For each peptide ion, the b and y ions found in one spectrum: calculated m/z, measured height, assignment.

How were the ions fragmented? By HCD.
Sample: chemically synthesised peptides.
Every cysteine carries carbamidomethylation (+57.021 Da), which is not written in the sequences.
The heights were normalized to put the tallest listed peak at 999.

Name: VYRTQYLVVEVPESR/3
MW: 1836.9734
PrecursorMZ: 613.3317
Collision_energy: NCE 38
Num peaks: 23
175.1190 170 y1
244.6268 180 y4^2
262.1510 539 y2
294.1610 10 y5^2
324.6768 40 b5^2
391.1936 80 y3
406.2085 70 b6^2
419.2401 60 b3
462.7505 40 b7^2
488.2463 999 y4
512.2847 20 b8^2
520.2878 30 b4
587.3148 529 y5
648.3464 270 b5
716.3574 569 y6
811.4097 509 b6
815.4258 559 y7
914.4942 260 y8
924.4938 539 b7
1023.5622 350 b8
1027.5782 30 y9
1122.6306 50 b9
1251.6732 100 b10

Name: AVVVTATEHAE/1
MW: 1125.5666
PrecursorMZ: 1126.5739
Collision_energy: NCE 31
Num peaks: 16
171.1128 100 b2
270.1812 360 b3
356.1565 999 y3
369.2496 250 b4
470.2973 160 b5
485.1991 280 y4
541.3344 100 b6
586.2467 430 y5
642.3821 100 b7
657.2839 280 y6
758.3315 430 y7
771.4247 100 b8
857.4000 140 y8
908.4836 539 b9
956.4683 80 y9
979.5208 490 b10

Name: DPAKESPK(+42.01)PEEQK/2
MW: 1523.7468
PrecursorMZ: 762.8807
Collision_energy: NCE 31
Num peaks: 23
147.1128 60 y1
213.0870 110 b2
275.1714 90 y2
284.1241 170 b3
404.2140 60 y3
412.2191 90 b4
533.2566 20 y4
541.2617 120 b5
621.3223 230 y10^2
628.2937 110 b6
630.3093 589 y5
656.8408 110 y11^2
705.3672 999 y12^2
800.4149 40 y6
895.4520 160 b8
897.4677 390 y7
984.4996 380 y8
1113.5422 340 y9
1121.5474 30 b10
1241.6372 100 y10
1250.5900 60 b11
1312.6743 50 y11
1378.6486 20 b12

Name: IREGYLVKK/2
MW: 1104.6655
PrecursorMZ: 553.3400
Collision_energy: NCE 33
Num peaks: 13
147.1128 529 y1
270.1924 40 b2
275.2078 410 y2
374.2762 50 y3
399.2350 20 b3
456.2565 20 b4
487.3603 10 y4
619.3198 290 b5
707.4450 20 y6
732.4039 829 b6
831.4723 999 b7
836.4876 40 y7
959.5673 539 b8

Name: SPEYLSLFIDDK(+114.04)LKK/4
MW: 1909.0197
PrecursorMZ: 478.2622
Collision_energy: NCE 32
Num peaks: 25
130.1021 20 y3^3
147.1128 270 y1
185.0921 140 b2
249.1571 20 y5^3
275.2078 100 y2
314.1347 410 b3
315.7185 40 y4^2
325.1941 30 y7^3
373.2320 100 y5^2
374.2169 50 y8^3
388.2918 70 y3
430.7455 380 y6^2
477.1980 380 b4
487.2875 749 y7^2
560.8217 999 y8^2
590.2820 250 b5
617.3637 180 y9^2
630.4297 190 y4
660.8797 120 y10^2
677.3141 160 b6
745.4567 210 y5
790.3981 40 b7
860.4836 919 y6
973.5677 250 y7
1120.6361 70 y8

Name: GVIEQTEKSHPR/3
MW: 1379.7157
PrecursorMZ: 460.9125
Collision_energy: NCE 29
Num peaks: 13
157.0972 150 b2
175.1190 50 y1
272.1717 140 y2
427.7276 80 y7^2
491.7569 220 y8^2
496.2627 80 y4
556.2782 460 y9^2
603.8093 80 b11^2
612.8202 999 y10^2
624.3576 90 y5
753.4002 70 y6
854.4479 90 y7
982.5065 60 y8

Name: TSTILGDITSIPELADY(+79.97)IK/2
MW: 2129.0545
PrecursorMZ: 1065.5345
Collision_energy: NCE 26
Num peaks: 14
147.1128 30 y1
403.2187 50 b4
516.3028 70 b5
618.2535 60 y4
688.3512 120 b7
689.2906 110 y5
801.4352 60 b8
902.4829 50 b9
1028.4700 999 y8
1141.5541 150 y9
1228.5861 190 y10
1329.6338 350 y11
1614.7662 190 y14
1727.8503 60 y15

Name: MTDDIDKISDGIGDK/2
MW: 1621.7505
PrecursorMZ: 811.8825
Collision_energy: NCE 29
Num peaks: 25
147.1128 411 y1
233.0954 294 b2
262.1397 176 y2
319.1612 764 y3
348.1224 118 b3
463.1493 881 b4
489.2667 940 y5
576.2334 235 b5
580.8115 176 y11^2
604.2937 235 y6
638.3250 353 y12^2
691.3257 705 y7
695.8384 646 y13^2
746.3623 823 y14^2
804.4098 823 y8
819.3553 118 b7
932.5048 823 y9
1019.4714 59 b9
1047.5317 999 y10
1134.4983 529 b10
1160.6157 294 y11
1275.6427 59 y12
1304.6039 59 b12
1390.6697 294 y13
1476.6522 118 b14

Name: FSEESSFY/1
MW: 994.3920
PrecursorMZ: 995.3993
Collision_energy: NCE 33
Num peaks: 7
182.0812 180 y1
235.1077 999 b2
329.1496 519 y2
364.1503 639 b3
493.1929 639 b4
580.2249 170 b5
667.2570 90 b6

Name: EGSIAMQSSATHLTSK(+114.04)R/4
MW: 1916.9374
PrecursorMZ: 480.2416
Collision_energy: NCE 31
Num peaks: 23
175.1190 70 y1
187.0713 20 b2
274.1034 40 b3
359.7140 10 y5^2
372.2036 20 y9^3
387.1874 50 b4
417.2568 20 y2
428.2434 200 y6^2
458.2245 190 b5
478.7672 150 y7^2
504.2889 110 y3
514.2858 190 y8^2
557.8018 360 y9^2
589.2650 30 b6
601.3178 999 y10^2
605.3365 330 y4
665.3471 200 y11^2
718.4206 280 y5
730.8674 60 y12^2
766.3859 40 y13^2
855.4796 130 y6
956.5272 40 y7
1114.5963 10 y9

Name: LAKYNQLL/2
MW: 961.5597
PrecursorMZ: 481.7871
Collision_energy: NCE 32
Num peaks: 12
132.1019 509 y1
185.1284 210 b2
245.1860 200 y2
295.6685 70 b5^2
313.2234 50 b3
359.6978 220 b6^2
476.2867 140 b4
590.3297 220 b5
718.3882 999 b6
778.4457 230 y6
831.4723 120 b7
849.4828 240 y7

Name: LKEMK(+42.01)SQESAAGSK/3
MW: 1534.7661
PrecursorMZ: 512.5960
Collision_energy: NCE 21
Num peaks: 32
147.1128 30 y1
234.1448 10 y2
242.1863 220 b2
260.6399 40 y6^2
291.1663 140 y3
325.1612 60 y7^2
336.6911 320 b5^2
362.2034 220 y4
371.2289 30 b3
380.2071 130 b6^2
389.1905 110 y8^2
432.7065 390 y9^2
433.2405 190 y5
444.2364 360 b7^2
502.2694 160 b4
508.7577 649 b8^2
517.7593 360 y10^2
520.2725 999 y6
552.2737 120 b9^2
583.2795 60 y11^2
587.7922 50 b10^2
623.3108 30 b11^2
647.8008 180 y12^2
649.3151 989 y7
672.3749 430 b5
695.3376 10 b13^2
711.8483 190 y13^2
759.4069 160 b6
777.3737 180 y8
864.4058 230 y9
887.4655 110 b7
1016.5081 50 b8